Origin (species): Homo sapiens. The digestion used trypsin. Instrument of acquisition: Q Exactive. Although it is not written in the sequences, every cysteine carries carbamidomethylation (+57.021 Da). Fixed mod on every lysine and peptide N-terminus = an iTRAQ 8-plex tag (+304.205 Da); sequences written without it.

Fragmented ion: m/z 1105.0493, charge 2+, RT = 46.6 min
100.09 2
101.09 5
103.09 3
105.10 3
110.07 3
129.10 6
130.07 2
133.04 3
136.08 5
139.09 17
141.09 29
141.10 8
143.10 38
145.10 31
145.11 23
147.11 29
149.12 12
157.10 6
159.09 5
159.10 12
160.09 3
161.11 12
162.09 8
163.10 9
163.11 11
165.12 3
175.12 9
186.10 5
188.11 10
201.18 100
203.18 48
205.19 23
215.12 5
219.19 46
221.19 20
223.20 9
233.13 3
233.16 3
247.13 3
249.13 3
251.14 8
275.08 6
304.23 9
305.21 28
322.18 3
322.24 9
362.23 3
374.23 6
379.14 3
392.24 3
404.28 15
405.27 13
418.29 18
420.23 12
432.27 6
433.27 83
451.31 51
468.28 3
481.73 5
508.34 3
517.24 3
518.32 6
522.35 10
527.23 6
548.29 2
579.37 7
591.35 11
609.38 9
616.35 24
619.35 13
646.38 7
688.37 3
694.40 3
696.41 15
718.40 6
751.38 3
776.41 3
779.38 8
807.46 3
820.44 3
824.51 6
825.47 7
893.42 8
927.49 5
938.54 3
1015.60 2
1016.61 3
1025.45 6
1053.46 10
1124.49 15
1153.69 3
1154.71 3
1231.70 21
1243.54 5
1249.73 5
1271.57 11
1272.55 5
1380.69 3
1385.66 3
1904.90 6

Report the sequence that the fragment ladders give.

A neutral mass of 2208.084 Da follows from the precursor at m/z 1105.0493 with charge 2+.

y series (read from the C-terminus; start 19.018, water plus a proton):
y1 451.31: +432.29 = K(+304.21)
y2 522.35: +71.04 = A
y3 609.38: +87.03 = S
y4 696.41: +87.03 = S
y5 825.47: +129.06 = E
y6 938.54: +113.07 = L/I
From: last y ion; to: whole peptide (MH+); difference: 1270.55 = an unassigned stretch

b series read N-terminus first; origin at a proton (1.007):
b1 433.27: +432.26 = Q with the terminal +304.21
b2 619.35: +186.08 = W
b3 779.38: +160.03 = C(+57.02)
b4 893.42: +114.04 = N
b5 1053.46: +160.04 = C(+57.02)
b6 1124.49: +71.03 = A
b7 1271.57: +147.08 = F

Peptide matched to the spectrum: QWCNCAFLESSAK, computed mass 2208.092 Da. The steps do not tell L from I, so the letters chosen there are not shown by the ladders.

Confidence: 99%
Marked peaks:
* 451.31 = y1
* 522.35 = y2
* 609.38 = y3
* 696.41 = y4
* 825.47 = y5
* 938.54 = y6
* 433.27 = b1
* 619.35 = b2
* 779.38 = b3
* 893.42 = b4
* 1053.46 = b5
* 1124.49 = b6
* 1271.57 = b7
* 807.46 = y5-H2O
* 405.27 = a1
* 591.35 = a2
* 751.38 = a3
* 1025.45 = a5
* 133.04 = Imm-C(cam)
* 159.09 = Imm-W
* 305.21 = intact tag